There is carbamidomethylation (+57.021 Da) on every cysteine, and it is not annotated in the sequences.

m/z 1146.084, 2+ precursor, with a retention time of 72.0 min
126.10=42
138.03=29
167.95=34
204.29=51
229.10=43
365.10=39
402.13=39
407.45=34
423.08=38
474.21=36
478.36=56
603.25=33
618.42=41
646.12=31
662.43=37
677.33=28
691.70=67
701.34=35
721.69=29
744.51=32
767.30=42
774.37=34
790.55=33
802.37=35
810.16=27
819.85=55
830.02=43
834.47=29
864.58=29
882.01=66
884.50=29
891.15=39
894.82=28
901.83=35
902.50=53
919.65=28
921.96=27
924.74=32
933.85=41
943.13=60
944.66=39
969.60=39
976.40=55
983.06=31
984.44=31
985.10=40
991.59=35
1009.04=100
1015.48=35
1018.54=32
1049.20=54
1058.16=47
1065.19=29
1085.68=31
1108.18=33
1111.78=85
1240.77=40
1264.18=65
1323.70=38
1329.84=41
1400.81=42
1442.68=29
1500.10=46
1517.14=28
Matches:
#1 TQAEYGAAVAASGVALTQAGEAVR [90%]
Formula: C97H159N29O35 | Calculated mass: 2290.1553 Da | Bond coverage: 6 of 23 | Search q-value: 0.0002 | Measured neutral mass: 2290.153 Da | Order not fixed by the main ion series: T1-A7, A11-A15, L16-G20, E21-R24
Explained peaks:
y4	474.21
b7	721.69
b8-H2O	774.37
y9	944.66
y10 or b11-H2O	1015.48
y14	1329.84
y15	1400.81
b16-H2O	1442.68
y16	1500.10

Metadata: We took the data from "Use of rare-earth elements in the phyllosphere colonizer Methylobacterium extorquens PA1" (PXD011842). Species of origin: Methylorubrum extorquens PA1. enzyme=trypsin. Data were collected with HCD fragmentation on Orbitrap Fusion. Fragment masses are of low resolution, good to about 0.5 m/z.